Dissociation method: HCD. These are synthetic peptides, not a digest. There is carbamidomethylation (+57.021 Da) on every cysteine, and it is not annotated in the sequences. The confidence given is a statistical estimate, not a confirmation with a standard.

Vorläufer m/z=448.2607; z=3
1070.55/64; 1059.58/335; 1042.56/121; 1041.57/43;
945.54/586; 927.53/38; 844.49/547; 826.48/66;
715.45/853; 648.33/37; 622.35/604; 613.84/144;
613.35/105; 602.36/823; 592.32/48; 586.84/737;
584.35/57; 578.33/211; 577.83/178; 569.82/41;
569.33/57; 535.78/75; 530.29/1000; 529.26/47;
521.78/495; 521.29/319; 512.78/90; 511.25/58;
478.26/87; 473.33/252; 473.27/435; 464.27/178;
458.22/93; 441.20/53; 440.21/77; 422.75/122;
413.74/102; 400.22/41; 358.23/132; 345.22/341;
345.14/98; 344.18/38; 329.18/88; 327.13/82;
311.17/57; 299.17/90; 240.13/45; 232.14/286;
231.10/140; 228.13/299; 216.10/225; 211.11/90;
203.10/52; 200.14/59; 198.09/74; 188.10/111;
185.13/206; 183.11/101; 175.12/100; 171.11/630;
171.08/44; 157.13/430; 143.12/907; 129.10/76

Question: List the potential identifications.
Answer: VALNTEIEKLGR - 99%

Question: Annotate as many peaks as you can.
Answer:
- 530.29: y9²⁺
- 143.12: a2
- 715.45: y6
- 602.36: y5
- 586.84: y10²⁺
- 171.11: b2
- 622.35: y11²⁺
- 945.54: y8
- 844.49: y7
- 521.78: y9-NH3²⁺
- 473.27: y8²⁺
- 157.13: int AL-CO
- 345.22: y3
- 1059.58: y9
- 521.29: y9-H2O²⁺
- 228.13: int LN
- 232.14: y2
- 216.10: int NT
- 578.33: y10-NH3²⁺
- 185.13: int AL
- 577.83: y10-H2O²⁺
- 464.27: y8-H2O²⁺
- 613.84: y11-NH3²⁺
- 231.10: int TE
- 358.23: y6²⁺
- 422.75: y7²⁺
- 1042.56: y9-NH3
- 188.10: int NT-CO
- 613.35: y11-H2O²⁺
- 413.74: y7-H2O²⁺
- 175.12: y1
- 345.14: int NTE
- 458.22: int LNTE
- 299.17: int ALN
- 329.18: int LNT
- 327.13: int NTE-H2O
- 198.09: int NT-H2O
- 826.48: y7-H2O
- 200.14: int LN-CO
- 311.17: int LNT-H2O
- 584.35: y5-H2O
- 203.10: int TE-CO
- 1041.57: y9-H2O
- 400.22: int ALNT
- 344.18: int TEI
- 927.53: y8-H2O

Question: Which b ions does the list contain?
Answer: b2.

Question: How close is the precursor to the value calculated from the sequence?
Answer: Calculated m/z: 448.2611; error: -1.0 ppm.